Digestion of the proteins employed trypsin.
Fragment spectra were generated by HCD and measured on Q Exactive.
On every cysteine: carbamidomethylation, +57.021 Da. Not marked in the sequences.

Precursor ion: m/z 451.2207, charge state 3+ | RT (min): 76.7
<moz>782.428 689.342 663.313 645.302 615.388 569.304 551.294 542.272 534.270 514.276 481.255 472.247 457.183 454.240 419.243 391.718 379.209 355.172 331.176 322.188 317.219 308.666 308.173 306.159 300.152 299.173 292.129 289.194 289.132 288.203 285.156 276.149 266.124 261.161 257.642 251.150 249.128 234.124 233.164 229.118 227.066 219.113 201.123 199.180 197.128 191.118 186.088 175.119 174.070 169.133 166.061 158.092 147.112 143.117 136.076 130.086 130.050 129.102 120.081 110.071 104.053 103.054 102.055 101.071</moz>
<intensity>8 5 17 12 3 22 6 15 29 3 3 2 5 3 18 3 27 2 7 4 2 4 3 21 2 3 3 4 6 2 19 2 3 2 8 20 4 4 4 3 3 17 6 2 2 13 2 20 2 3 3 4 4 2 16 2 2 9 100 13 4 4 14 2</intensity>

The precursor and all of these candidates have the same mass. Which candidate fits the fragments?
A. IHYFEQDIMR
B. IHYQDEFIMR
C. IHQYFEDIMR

Best fit: C
Count the b and y ions that match: 5 for A, 5 for B and 9 for C.

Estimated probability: 99%
Matched peaks: F immonium = 120.08, y4 = 534.27, b3 = 379.21, y2 = 306.16, b2 = 251.15, y1 = 175.12, y3 = 419.24, y5 = 663.31, Y immonium = 136.08, b4 = 542.27, E immonium = 102.06, H immonium = 110.07, y5-H2O = 645.30, DI-CO internal = 201.12, y2-NH3 = 289.13, b5 = 689.34, M immonium = 104.05, y1-NH3 = 158.09, a4 = 514.28, HQ internal = 266.12, DI internal = 229.12, QY internal = 292.13, Q immonium = 101.07